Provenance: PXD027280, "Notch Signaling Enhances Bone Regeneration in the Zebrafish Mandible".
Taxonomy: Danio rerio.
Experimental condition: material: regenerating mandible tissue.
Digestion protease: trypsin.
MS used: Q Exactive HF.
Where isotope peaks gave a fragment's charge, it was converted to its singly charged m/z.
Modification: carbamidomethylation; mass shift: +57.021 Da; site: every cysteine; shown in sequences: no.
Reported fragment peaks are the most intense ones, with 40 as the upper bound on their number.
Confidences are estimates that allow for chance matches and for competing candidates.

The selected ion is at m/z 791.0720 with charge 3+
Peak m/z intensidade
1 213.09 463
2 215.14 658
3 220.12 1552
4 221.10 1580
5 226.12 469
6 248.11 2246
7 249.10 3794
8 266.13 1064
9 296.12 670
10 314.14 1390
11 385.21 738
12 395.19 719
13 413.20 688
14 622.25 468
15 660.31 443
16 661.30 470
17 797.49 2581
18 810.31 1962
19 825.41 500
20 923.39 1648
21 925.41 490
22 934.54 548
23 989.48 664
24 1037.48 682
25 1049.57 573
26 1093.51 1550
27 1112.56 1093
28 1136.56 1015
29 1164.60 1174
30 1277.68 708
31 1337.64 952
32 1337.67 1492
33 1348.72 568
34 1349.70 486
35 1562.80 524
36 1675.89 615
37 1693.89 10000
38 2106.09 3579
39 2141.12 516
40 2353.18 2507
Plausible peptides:
- QHPDTVPFTAIDDHPLQLQAK (confidence 90%)
Mods: none
Molecular formula: C106H163N29O33
Calculated mass: 2370.1968 Da
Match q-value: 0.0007
From protein: Nebulin isoform X1 (neb, A0AC58GGB3)
Protein positions: 714-734
Organism: Danio rerio
Residues whose order the peaks leave open: Q1-H2, P3-V6, P7-T9, P15-K21
Fragment matches: 213.09 internal PD | 248.11 b2-H2O | 249.10 b2-NH3 | 266.13 b2 | 296.12 internal PDT-H2O | 314.14 internal PDT | 413.20 internal PDTV | 660.31 b6-H2O | 661.30 b6-NH3 | 797.49 y7 | 934.54 y8 | 1049.57 y9 | 1164.60 y10 | 1277.68 y11 | 1348.72 y12 | 1675.89 y15-H2O | 1693.89 y15 | 2106.09 y19